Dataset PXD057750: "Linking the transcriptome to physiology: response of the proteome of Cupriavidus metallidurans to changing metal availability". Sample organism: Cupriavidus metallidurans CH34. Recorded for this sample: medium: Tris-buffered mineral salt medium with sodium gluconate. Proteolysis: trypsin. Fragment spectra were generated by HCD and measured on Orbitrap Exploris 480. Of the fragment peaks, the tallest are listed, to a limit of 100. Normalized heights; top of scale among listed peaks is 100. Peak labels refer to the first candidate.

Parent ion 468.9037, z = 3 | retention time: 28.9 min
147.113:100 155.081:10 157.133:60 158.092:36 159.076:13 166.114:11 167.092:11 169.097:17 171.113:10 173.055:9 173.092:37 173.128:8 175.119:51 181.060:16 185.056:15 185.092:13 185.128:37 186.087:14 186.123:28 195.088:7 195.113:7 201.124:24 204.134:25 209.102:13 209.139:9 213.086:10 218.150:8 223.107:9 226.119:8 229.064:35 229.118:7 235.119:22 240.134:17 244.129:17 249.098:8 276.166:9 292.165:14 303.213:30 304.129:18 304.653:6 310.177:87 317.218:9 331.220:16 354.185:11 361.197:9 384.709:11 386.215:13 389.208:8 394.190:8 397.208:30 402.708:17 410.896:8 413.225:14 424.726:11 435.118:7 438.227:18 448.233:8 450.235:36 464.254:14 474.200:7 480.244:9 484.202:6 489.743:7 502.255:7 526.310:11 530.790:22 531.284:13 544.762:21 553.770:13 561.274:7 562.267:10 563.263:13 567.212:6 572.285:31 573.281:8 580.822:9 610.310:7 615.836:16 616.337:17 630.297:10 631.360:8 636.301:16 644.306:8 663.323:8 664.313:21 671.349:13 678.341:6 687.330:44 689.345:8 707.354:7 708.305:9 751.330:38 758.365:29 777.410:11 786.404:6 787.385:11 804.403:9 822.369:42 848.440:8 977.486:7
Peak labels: 175.12: y1 +R, 276.17: y2 +T, 413.23: y3 +H, 526.31: y4 +I, 777.41: y6 +GH[Carbamidomethyl], 389.21: y6++, 848.44: y7 +A, 424.73: y7++, 977.49: y8 +E, 553.77: y9++ +E, 610.31: y10++ +L, 186.09: b2 +NA, 480.24: y8-H2O++, 544.76: y9-H2O++, 158.09: a2
Suggested sequence: NALEEAGH[Carbamidomethyl]IHTR
Assignment confidence: possible
Not ruled out: none found